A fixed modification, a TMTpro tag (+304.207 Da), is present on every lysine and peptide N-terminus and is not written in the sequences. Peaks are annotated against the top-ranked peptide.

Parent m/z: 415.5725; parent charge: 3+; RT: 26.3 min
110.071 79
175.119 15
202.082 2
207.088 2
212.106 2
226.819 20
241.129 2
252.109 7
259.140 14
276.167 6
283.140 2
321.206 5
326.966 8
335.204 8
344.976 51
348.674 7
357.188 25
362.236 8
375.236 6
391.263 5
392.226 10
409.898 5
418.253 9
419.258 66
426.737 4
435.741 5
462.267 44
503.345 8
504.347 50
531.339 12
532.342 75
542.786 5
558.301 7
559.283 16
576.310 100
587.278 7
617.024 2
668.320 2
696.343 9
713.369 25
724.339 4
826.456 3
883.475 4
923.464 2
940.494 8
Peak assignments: [(175.119, "y1 +R"), (276.167, "y2 +T"), (375.236, "y3 +V"), (462.267, "y4 +S"), (576.310, "y5 +N"), (713.369, "y6 +H"), (357.188, "y6 2+"), (826.456, "y7 +I"), (883.475, "y8 +G"), (362.236, "b1 +G"), (419.258, "b2 +G"), (532.342, "b3 +I"), (335.204, "b4 2+ +H"), (392.226, "b5 2+ +N"), (435.741, "b6 2+ +S"), (259.140, "y2-NH3"), (558.301, "y5-H2O"), (559.283, "y5-NH3"), (696.343, "y6-NH3"), (348.674, "y6-NH3 2+"), (426.737, "b6-H2O 2+"), (391.263, "a2"), (504.347, "a3"), (409.898, "precursor-NH3 3+"), (202.082, "int(NS)"), (252.109, "int(HN)"), (110.071, "imm(H)")]
Plausible peptides: {"GGIHNSVTR": 0.99}
Calculated mass: 1243.6958 Da; Error: -0.1 ppm; Matched intensity: 80%; Cleavages seen: 8 of 8; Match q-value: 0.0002; Measured neutral mass: 1243.696 Da; Order not fixed by the main ion series: none

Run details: The protease here was trypsin. Acquired on Orbitrap Fusion Lumos.